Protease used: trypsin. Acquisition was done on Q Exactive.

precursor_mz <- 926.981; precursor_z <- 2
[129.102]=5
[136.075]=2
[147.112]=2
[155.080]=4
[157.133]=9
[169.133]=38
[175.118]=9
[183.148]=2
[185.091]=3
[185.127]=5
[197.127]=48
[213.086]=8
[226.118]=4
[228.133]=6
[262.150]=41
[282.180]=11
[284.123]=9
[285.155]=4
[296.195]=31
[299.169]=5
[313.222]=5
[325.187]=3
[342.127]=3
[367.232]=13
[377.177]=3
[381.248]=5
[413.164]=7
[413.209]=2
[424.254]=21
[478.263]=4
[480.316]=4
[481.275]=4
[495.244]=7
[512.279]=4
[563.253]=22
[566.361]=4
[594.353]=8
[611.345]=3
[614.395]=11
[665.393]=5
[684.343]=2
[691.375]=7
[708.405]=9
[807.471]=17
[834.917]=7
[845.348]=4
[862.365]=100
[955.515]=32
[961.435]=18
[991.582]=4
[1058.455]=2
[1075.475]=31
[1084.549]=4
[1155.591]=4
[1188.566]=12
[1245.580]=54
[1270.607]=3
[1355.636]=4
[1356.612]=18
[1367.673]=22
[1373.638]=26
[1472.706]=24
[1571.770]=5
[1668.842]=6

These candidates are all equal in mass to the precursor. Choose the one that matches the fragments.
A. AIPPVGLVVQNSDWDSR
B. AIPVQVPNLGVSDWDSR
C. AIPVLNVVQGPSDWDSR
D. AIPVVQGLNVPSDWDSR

D, that is, AIPVVQGLNVPSDWDSR. The number of matched b and y ions is 9 for A, 12 for B, 14 for C and 19 for D.

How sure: firm
Labelled peaks: y7 = 862.365, y11 = 1245.580, internal PV = 197.127, y2 = 262.150, internal PV-28 = 169.133, y9 = 1075.475, internal PVV = 296.195, y12 = 1373.638, y13 = 1472.706, y4 = 563.253, internal PVVQ = 424.254, y12-17 = 1356.612, y8 = 961.435, y10 = 1188.566, b3 = 282.180, a2 = 157.133, y1 = 175.118, y15^2 = 834.917, internal VQ = 228.133, b2 = 185.127, b7 = 665.393, y14 = 1571.770, internal QGL = 299.169, b4 = 381.248, internal VQG = 285.155, internal PVVQG = 481.275, b5 = 480.316, y12-18 = 1355.636, b10 = 991.582, y3 = 377.177, internal PS = 185.091, y9-17 = 1058.455